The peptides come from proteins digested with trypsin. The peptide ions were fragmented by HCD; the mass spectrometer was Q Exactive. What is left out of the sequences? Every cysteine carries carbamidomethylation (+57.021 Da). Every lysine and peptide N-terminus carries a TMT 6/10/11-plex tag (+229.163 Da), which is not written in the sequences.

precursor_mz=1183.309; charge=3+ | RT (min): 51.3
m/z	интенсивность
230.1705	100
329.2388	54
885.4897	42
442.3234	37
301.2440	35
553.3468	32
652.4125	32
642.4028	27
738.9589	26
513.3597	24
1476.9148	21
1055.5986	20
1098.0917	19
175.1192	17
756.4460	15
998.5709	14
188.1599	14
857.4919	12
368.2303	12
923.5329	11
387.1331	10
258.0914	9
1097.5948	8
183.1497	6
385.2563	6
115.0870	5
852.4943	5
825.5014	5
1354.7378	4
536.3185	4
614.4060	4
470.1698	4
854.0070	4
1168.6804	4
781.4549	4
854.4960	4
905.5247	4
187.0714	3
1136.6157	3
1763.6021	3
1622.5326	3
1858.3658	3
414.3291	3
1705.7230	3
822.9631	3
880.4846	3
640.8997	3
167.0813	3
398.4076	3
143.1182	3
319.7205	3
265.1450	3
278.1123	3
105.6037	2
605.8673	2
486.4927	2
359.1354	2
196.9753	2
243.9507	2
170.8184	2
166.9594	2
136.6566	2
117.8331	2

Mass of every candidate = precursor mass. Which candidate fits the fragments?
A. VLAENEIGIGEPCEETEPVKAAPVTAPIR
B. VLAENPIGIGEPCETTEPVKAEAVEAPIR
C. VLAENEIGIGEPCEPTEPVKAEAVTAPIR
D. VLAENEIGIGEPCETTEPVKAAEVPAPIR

(D)

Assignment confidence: 99%
Ion assignments: 175.1192 is y1; 385.2563 is y3; 553.3468 is y5; 652.4125 is y6; 781.4549 is y7; 852.4943 is y8; 923.5329 is y9; 640.8997 is y10++; 1476.9148 is y12; 738.9589 is y12++; 854.0070 is y14++; 1097.5948 is y18++; 329.2388 is b1; 442.3234 is b2; 513.3597 is b3; 642.4028 is b4; 756.4460 is b5; 885.4897 is b6; 998.5709 is b7; 1055.5986 is b8; 1168.6804 is b9; 1354.7378 is b11; 368.2303 is y3-NH3; 536.3185 is y5-NH3; 905.5247 is y9-H2O; 301.2440 is a1; 414.3291 is a2; 614.4060 is a4; 857.4919 is a6; 187.0714 is internal-GE; 258.0914 is internal-PC; 387.1331 is internal-EPC; 825.5014 is internal-PVKAAE; 230.1705 is cleaved tag; 1098.0917 is y18++ isotope